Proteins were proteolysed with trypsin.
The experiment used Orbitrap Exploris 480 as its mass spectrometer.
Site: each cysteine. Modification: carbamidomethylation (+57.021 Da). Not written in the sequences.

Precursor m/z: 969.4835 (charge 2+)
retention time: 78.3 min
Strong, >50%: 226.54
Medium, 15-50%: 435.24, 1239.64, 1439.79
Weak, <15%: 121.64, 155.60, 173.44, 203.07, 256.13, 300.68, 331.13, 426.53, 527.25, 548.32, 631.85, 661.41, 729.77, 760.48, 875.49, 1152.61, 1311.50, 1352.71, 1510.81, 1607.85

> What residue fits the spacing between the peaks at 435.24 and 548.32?
The peaks are 113.08 apart, matching leucine or isoleucine (L/I) with residue mass 113.08.

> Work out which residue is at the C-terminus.
R, arginine.

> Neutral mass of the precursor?
The calculation (m/z − 1.00728) × 2 returns 1936.952 Da.

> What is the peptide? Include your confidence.
1. SDQPASLSYNDVLLPYR, very strong, 99%

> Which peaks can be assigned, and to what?
| m/z | ion |
|---|---|
| 1239.64 | y10 |
| 435.24 | y3 |
| 1152.61 | y9 |
| 203.07 | b2 |
| 1607.85 | y14 |
| 1510.81 | y13 |
| 661.41 | y5 |
| 548.32 | y4 |
| 760.48 | y6 |
| 1352.71 | y11 |
| 875.49 | y7 |
| 331.13 | b3 |
| 256.13 | int(PAS) |

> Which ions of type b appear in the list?
b2 and b3.

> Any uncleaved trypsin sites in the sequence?
There are none.

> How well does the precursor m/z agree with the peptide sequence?
Calculation gives m/z 969.4838, hence an error of -0.3 ppm.

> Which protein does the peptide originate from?
Clavaminate synthase-like protein (FOMPIDRAFT_1023045, S8FL01, Fomitopsis schrenkii), residues 32 to 48.